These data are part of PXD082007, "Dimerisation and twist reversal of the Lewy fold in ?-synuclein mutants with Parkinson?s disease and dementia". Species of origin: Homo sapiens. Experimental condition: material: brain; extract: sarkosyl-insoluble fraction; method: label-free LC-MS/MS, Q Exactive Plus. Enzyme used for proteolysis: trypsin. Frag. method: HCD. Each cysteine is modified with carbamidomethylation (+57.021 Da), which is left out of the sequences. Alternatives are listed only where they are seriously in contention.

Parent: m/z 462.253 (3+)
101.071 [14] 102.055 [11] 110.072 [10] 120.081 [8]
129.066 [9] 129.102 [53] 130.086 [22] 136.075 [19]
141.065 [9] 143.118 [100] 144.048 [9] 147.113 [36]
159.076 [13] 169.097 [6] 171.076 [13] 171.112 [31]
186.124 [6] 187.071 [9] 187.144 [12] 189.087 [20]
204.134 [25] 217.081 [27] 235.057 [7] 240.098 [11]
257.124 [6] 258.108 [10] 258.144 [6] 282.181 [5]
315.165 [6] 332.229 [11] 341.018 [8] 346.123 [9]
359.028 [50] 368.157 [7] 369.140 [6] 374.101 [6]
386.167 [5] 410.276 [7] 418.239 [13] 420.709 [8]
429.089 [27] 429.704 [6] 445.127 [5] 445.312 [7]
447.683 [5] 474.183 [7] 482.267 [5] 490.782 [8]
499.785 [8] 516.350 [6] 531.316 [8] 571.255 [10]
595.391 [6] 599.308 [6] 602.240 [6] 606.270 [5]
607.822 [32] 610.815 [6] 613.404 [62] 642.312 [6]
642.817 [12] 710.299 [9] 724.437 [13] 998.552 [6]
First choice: AVSEEQQPALKGK
Confidence: firm, 99%
Lower-ranked matches: none close
Modifications: none
Theoretical neutral mass: 1383.7358 Da
Bonds covered: 9 of 12
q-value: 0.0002
Measured neutral mass: 1383.737 Da
Residues whose order the peaks leave open: A1-V2, E5-Q7
Matched peaks:
  101.071 imm. Q
  102.055 imm. E
  129.102 y1-H2O
  130.086 y1-NH3
  143.118 a2
  147.113 y1
  169.097 PA internal
  171.112 b2
  186.124 y2-H2O
  189.087 SE-CO internal
  204.134 y2
  217.081 SE internal
  240.098 EQ-H2O internal
  257.124 QQ internal
  258.108 EQ internal
  258.144 b3
  282.181 PAL internal
  332.229 y3
  346.123 SEE internal
  368.157 EQQ-H2O internal
  386.167 EQQ internal
  410.276 PALK internal
  445.312 y4
  474.183 SEEQ internal
  490.782 y9-H2O²⁺
  499.785 y9²⁺
  516.350 y5
  599.308 y11-NH3²⁺
  607.822 y11²⁺
  610.815 b12-H2O²⁺
  613.404 y6
  724.437 y7-NH3